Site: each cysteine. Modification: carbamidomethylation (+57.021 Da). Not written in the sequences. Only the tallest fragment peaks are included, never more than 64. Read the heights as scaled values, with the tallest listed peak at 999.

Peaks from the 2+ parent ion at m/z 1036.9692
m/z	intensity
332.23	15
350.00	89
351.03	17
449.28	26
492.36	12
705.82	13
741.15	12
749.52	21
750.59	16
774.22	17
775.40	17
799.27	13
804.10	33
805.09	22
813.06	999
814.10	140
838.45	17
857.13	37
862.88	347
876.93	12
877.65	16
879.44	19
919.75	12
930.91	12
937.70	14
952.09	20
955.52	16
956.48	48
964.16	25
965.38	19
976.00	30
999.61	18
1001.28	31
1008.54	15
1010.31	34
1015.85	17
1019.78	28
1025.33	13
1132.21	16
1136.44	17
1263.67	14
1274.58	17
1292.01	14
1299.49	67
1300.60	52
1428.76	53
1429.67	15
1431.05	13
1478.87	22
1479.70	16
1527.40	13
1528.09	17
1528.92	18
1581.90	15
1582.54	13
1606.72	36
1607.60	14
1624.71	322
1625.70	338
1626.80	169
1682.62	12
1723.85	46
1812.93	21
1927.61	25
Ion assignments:
749.52 y6+
1299.49 y10+
1428.76 y11+ +E
1624.71 y13+ +PV
813.06 y13++
1723.85 y14+ +V
862.88 y14++
350.00 b2+ +YW
449.28 b3+ +V
964.16 b15++
1606.72 y13-H2O+
804.10 y13-H2O++
351.03 b2+ M+1
1300.60 y10+ M+1
1429.67 y11+ M+1
1607.60 y13-H2O+ M+1
1625.70 y13+ M+1
Suggested sequence: YWVPVEYEEEEKTEDK [almost certain]
Mods: none
Calculated monoisotopic mass: 2071.9262 Da
Explained intensity: 69%
Cleavages seen: 6 of 15
Protein: Protein flightless-1 homolog (Flii, Q9JJ28)
Location: 940-955
Protein's organism: Mus musculus
Neutral mass: 2071.924 Da

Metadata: Derived from Mus musculus. The sample: strain: Neuro2A; material: cells; extract: anti-FLAG immunoprecipitate. The peptides come from proteins digested with trypsin. Instrument: LTQ Orbitrap. Fragment m/z values are accurate only to about 0.5.